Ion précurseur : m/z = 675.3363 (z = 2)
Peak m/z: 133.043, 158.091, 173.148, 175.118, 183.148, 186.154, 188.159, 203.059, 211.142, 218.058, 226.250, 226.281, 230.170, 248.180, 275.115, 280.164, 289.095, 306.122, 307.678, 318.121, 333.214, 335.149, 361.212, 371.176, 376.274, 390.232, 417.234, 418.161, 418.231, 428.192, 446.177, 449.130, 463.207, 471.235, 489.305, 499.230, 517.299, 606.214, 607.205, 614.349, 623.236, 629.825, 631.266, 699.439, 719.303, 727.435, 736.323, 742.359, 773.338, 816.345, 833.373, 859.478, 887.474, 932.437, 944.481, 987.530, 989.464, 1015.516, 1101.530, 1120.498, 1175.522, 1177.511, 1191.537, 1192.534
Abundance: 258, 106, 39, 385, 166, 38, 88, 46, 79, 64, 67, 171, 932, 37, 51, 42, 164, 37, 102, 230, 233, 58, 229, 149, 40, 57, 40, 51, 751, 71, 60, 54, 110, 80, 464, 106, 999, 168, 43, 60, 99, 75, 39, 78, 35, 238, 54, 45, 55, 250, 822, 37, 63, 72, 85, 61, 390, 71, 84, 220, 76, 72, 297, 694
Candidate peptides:
  [+229.1629]-MGVPIC[+57.0215]GAC[+57.0215]R 0.99
Modified residues: a TMT 6/10/11-plex tag on the N-terminus, carbamidomethylation on C6 and carbamidomethylation on C9
Calculated mass: 1348.6617 Da
Explained intensity: 75%
Bond coverage: 9 of 9
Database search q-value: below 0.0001
Precursor neutral mass: 1348.658 Da
Order taken from the database: none
Annotation:
  175.118 y1
  335.149 y2
  463.207 y4
  623.236 y5
  736.323 y6
  833.373 y7
  932.437 y8
  989.464 y9
  361.212 b1
  418.231 b2
  517.299 b3
  614.349 b4
  727.435 b5
  887.474 b6
  944.481 b7
  1015.516 b8
  158.091 y1-NH3
  318.121 y2-NH3
  446.177 y4-NH3
  606.214 y5-NH3
  719.303 y6-NH3
  816.345 y7-NH3
  333.214 a1
  390.232 a2
  489.305 a3
  699.439 a5
  987.530 a8
  183.148 int. PI-CO
  211.142 int. PI
  218.058 int. C[+57.0215]G
  289.095 int. C[+57.0215]GA
  371.176 int. PIC[+57.0215]
  428.192 int. PIC[+57.0215]G
  499.230 int. PIC[+57.0215]GA
  133.043 C(cam) immonium
  230.170 tag ion

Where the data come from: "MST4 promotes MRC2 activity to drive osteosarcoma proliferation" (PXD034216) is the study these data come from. This one is from Homo sapiens. Experimental condition: strain: SaOS-2; material: osteosarcoma cells; tmt mix: MST4 overexpression and empty vector control, three replicates each. Proteolysis: trypsin. Instrument: Orbitrap Fusion (fragmentation by HCD).